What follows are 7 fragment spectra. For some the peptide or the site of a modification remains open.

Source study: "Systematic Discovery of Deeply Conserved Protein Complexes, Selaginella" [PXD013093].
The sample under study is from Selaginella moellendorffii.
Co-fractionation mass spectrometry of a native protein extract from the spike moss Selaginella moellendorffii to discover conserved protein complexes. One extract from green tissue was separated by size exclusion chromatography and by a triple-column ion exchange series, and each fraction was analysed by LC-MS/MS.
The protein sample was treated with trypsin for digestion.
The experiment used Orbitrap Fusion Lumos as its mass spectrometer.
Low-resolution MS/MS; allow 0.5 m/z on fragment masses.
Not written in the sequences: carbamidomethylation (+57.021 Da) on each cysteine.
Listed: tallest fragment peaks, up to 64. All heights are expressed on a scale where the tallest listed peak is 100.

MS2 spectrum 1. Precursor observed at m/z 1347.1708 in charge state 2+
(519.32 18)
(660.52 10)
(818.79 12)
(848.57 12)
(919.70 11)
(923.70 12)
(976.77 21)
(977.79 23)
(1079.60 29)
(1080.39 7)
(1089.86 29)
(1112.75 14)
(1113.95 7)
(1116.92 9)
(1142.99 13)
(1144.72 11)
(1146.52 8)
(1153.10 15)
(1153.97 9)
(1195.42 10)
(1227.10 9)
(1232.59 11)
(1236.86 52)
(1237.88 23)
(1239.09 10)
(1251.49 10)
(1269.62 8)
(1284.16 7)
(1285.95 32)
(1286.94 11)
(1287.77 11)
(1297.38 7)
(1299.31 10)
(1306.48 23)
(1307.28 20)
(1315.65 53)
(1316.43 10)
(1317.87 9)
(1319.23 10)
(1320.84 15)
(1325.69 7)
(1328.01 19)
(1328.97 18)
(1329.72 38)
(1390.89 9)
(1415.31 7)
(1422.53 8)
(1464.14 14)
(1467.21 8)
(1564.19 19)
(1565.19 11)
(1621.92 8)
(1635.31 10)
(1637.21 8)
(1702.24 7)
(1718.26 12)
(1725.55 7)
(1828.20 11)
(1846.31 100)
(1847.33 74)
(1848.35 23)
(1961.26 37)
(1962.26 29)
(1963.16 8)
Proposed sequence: EM(diox)LMPVDPNATIIM(ox)LGTGTGIAPFR - less likely, 25%; alternatively EMLM(diox)PVDPNATIIM(ox)LGTGTGIAPFR - less likely, 10%
Assigned peaks, assuming the first:
519.32: b4-H2O+
660.52: y6+
818.79: y8+
848.57: b7+
919.70: y9+
923.70: y18++
976.77: y10+
1089.86: y11+
1112.75: b10-H2O+
1113.95: b10-H2O+ M+1
1144.72: y22++
1236.86: y12+
1237.88: y12+ M+1
1564.19: y15+
1565.19: y15+ M+1
1828.20: y18-H2O+
1846.31: y18+
1847.33: y18+ M+1
1961.26: y19+
1962.26: y19+ M+1

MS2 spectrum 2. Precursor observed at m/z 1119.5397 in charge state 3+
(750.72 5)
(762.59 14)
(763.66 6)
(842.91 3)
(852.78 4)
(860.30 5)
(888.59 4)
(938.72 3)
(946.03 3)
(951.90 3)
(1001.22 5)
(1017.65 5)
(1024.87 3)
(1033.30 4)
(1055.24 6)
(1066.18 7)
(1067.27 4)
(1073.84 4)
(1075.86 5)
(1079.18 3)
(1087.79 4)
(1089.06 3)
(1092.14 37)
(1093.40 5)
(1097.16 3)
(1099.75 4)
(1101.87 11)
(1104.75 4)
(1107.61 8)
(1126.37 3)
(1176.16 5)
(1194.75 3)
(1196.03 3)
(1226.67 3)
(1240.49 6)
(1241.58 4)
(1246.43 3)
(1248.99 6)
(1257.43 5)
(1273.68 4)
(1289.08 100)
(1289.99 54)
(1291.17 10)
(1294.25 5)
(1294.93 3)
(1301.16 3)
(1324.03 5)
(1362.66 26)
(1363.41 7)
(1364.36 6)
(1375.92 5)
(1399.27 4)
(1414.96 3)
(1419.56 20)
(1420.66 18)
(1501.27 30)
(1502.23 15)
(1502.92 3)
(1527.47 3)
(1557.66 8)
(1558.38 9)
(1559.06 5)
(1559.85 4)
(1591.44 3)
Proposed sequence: no confident match

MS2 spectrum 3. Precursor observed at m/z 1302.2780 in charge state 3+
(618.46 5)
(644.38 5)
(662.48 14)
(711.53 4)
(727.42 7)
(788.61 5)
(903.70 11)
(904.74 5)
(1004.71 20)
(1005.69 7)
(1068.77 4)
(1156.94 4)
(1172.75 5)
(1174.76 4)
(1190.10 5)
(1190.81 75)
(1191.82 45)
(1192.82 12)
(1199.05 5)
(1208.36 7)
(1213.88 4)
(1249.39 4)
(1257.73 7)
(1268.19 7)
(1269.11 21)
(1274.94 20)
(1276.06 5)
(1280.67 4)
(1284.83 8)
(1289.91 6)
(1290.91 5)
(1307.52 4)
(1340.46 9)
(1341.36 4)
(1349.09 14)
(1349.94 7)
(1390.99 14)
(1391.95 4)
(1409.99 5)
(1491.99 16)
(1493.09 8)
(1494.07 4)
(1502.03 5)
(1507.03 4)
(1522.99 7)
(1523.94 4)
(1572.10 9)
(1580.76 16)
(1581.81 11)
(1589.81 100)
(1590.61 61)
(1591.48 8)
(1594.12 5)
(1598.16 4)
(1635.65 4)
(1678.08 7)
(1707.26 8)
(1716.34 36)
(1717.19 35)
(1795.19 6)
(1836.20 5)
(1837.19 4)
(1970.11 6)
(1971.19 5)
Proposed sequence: no confident match

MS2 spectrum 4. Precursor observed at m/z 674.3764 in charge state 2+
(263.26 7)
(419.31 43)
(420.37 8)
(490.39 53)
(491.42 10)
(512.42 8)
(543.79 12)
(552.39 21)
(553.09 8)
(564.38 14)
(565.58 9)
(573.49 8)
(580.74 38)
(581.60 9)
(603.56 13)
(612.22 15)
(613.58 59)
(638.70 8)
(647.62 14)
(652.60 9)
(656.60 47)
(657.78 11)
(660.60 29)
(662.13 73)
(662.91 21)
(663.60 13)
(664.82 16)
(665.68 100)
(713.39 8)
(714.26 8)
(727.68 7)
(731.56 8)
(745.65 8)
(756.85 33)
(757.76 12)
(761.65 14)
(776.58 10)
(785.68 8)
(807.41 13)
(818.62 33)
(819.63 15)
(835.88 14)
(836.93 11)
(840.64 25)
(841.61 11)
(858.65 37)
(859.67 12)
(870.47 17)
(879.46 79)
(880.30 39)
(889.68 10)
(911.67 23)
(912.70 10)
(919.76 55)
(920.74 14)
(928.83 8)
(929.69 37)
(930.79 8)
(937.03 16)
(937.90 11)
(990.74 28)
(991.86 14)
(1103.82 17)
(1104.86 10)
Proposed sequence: IMIATGTGIAPFR - almost certain, 99%
Calculated mass: 1346.7380 Da; Explained intensity: 47%; Bond coverage: 9 of 12
Assigned peaks:
419.31: y3+
420.37: y3+ M+1
490.39: y4+
491.42: y4+ M+1
512.42: b5-H2O+
603.56: y5+
660.60: y6+
665.68: precursor-H2O++
727.68: b8-H2O+
745.65: b8+
761.65: y7+
818.62: y8+
819.63: y8+ M+1
840.64: b9-H2O+
841.61: b9-H2O+ M+1
858.65: b9+
859.67: b9+ M+1
911.67: b10-H2O+
912.70: b10-H2O+ M+1
919.76: y9+
920.74: y9+ M+1
929.69: b10+
930.79: b10+ M+1
990.74: y10+
991.86: y10+ M+1
1103.82: y11+
1104.86: y11+ M+1

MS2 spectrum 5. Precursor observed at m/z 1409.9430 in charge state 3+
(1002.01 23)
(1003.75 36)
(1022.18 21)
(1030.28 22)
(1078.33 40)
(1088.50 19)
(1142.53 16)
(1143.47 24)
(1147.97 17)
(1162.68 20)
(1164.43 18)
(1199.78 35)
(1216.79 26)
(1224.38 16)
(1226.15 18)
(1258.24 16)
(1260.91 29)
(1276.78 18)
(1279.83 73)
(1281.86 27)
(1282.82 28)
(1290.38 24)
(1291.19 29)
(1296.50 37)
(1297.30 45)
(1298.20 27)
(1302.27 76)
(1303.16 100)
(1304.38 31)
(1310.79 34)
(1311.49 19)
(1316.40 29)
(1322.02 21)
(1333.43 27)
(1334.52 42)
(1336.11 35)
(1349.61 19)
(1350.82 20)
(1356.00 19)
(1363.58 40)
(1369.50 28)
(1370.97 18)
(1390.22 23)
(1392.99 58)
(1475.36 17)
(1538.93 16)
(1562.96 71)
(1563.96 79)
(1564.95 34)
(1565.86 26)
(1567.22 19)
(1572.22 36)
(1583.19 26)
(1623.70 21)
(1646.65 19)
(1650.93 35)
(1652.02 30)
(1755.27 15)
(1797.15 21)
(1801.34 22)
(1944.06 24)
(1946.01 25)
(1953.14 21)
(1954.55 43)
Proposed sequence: not identified

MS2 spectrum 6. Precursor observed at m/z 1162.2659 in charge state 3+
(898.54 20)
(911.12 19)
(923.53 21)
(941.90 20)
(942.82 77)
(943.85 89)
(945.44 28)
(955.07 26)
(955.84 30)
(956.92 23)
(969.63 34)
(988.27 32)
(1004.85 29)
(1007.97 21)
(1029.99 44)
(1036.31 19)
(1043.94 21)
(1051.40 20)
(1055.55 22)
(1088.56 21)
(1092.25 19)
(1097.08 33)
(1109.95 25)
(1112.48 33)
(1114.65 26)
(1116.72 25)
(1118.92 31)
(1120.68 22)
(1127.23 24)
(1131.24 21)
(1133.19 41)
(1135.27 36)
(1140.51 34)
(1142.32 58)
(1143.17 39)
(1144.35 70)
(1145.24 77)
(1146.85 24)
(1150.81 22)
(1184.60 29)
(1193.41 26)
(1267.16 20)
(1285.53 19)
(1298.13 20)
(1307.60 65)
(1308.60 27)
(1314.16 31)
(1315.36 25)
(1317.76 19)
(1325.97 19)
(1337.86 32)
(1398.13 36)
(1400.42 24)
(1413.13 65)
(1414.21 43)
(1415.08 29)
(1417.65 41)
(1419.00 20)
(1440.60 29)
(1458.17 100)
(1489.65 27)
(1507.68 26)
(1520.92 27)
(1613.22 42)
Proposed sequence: unknown

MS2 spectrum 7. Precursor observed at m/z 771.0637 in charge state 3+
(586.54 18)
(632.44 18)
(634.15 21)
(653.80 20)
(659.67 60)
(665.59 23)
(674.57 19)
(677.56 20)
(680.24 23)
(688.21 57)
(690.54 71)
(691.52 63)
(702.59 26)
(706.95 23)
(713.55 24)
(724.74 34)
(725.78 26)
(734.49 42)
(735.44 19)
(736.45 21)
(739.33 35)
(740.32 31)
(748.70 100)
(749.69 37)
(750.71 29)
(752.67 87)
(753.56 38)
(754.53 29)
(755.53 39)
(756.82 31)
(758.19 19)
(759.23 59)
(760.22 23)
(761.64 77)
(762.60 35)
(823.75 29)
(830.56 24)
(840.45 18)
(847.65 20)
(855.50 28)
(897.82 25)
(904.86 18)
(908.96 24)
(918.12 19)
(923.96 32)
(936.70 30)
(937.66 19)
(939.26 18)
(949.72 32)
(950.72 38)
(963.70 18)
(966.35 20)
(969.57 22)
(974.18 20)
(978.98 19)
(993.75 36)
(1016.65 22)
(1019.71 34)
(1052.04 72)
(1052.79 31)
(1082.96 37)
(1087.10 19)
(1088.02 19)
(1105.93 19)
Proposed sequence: HAGDLGNVTAGPDGVAEFVIKDK selected as M+1 - almost certain, 98%
Calculated mass: 2309.1652 Da; Explained intensity: 22%; Bond coverage: 8 of 22; Protein's organism: Selaginella moellendorffii
Assigned peaks:
659.67: y12++
665.59: b7+
688.21: y13++
823.75: y16++
847.65: b9-H2O+
904.86: b19++
936.70: b10+
937.66: b10+ M+1
949.72: y8+
993.75: b11+
1052.04: y21++
1082.96: b22++
1105.93: y10+